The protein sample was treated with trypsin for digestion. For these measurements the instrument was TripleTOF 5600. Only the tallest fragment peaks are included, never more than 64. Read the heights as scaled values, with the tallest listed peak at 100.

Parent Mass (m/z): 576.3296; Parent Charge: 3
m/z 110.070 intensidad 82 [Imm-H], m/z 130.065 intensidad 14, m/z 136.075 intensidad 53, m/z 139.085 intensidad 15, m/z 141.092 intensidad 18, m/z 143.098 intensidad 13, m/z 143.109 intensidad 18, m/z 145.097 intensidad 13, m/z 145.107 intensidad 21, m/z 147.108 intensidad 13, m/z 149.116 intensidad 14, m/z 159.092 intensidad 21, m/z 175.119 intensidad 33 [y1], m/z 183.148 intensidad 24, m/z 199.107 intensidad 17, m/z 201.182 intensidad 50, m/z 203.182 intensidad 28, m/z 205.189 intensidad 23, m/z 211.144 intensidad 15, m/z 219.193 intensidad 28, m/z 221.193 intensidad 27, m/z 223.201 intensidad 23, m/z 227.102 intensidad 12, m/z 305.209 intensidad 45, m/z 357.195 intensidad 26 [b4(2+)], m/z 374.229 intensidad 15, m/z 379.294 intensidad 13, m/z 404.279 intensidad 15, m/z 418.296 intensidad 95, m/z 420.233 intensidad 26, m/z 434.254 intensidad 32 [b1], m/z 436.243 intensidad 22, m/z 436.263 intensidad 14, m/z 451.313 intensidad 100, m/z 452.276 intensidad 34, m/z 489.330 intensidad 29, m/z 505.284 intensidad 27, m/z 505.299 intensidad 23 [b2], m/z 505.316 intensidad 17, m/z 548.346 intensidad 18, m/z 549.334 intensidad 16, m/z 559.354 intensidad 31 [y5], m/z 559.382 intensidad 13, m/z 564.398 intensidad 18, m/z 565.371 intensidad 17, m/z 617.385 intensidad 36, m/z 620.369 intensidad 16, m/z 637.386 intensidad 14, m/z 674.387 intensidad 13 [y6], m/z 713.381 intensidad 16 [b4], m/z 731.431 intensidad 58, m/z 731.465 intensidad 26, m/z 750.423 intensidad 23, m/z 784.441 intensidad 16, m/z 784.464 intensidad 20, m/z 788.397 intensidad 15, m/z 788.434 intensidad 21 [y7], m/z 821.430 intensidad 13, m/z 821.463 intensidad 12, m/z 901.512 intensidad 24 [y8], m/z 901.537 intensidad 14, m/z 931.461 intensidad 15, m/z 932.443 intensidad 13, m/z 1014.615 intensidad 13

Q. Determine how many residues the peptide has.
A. The peptide is 13 residues long.

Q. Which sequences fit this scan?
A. [+304.2054]-EAAHLLNDALSIR
Confidence in the match: near certain, 99%